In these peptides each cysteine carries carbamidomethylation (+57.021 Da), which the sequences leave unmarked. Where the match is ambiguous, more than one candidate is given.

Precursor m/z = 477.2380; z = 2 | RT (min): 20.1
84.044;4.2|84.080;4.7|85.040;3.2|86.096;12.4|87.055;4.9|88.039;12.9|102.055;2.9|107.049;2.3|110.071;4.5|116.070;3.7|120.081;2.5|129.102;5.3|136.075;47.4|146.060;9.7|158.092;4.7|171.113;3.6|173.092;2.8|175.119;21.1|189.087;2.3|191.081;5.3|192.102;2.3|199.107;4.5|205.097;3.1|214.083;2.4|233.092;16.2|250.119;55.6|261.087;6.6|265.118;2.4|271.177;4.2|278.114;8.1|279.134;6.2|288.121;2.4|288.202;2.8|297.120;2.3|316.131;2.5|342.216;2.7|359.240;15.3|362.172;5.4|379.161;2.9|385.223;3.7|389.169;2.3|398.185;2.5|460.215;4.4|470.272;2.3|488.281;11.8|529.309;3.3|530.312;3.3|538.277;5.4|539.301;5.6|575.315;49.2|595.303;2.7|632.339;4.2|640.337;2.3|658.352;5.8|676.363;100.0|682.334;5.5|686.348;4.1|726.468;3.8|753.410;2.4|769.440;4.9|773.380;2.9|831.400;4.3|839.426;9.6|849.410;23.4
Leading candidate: NYTSEALR, confident, 99%
PTMs: none | Molecular formula: C40H64N12O15 | Calculated monoisotopic mass: 952.4614 Da | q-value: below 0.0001 | Species: Toxoplasma gondii | Residues whose order the peaks leave open: none
Fragment matches: 175.119: y1, 288.202: y2, 359.240: y3, 488.281: y4, 575.315: y5, 676.363: y6, 839.426: y7, 278.114: b2, 379.161: b3, 158.092: y1-NH3, 271.177: y2-NH3, 342.216: y3-NH3, 470.272: y4-H2O, 658.352: y6-H2O, 261.087: b2-NH3, 87.055: a1, 250.119: a2, 189.087: internal TS, 265.118: internal YT, 288.121: internal SEA, 389.169: internal TSEA, 84.044: imm. E-H2O, 86.096: imm. L/I, 102.055: imm. E, 136.075: imm. Y

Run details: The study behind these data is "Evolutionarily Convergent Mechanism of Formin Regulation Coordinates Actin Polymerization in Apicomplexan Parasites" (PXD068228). The sample was prepared from Toxoplasma gondii ME49. Recorded for this sample: strain: ME49; extract: in-gel tryptic digest. The peptides come from proteins digested with trypsin. MS instrument: Orbitrap Eclipse.